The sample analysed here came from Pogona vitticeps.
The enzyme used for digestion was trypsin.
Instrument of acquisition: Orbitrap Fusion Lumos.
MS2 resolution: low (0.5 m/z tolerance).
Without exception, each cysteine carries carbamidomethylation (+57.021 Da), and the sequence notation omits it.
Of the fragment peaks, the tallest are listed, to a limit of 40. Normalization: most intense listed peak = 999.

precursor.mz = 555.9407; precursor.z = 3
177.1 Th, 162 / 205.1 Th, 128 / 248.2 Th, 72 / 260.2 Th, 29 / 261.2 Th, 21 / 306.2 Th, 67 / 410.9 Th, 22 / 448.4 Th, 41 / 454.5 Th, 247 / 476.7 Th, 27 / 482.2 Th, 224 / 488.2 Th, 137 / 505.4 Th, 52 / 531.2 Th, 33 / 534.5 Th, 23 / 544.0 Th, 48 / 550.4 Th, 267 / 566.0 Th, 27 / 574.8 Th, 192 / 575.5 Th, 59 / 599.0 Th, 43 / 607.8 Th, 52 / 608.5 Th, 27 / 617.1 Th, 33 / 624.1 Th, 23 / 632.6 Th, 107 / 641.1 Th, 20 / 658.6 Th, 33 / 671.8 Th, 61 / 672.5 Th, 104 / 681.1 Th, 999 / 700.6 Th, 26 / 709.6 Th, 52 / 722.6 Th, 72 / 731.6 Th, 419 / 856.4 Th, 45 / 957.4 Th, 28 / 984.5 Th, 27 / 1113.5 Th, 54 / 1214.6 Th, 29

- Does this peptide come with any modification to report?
  None to report.

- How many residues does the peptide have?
  A total of 15 residues.

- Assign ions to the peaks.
  - 248.2: y2+
- 505.4: y4+
- 410.9: y7++
- 574.8: y10++
- 632.6: y11++
- 681.1: y12++
- 454.5: y12+++
- 731.6: y13++
- 205.1: b2+
- 306.2: b3+
- 566.0: y10-H2O++
- 722.6: y13-H2O++
- 482.2: y13-H2O+++
- 177.1: a2+
- 488.2: y13+++ or y4-NH3+
- 550.4: precursor-H2O+++

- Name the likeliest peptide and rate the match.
  GFTPDGRDLSDKETK
Chance of being right: 0.99

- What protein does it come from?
  Parvalbumin (PVALB, A0A6J0T480), residues 70 to 84.

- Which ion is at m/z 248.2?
  The peak at m/z 248.2 is the ion y2+, which here means the last 2 residues (TK), charge 1+.

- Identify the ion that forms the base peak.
  Peak at m/z 681.1, assigned y12++: the last 12 residues (PDGRDLSDKETK), charge 2+.

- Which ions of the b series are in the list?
  b2 and b3.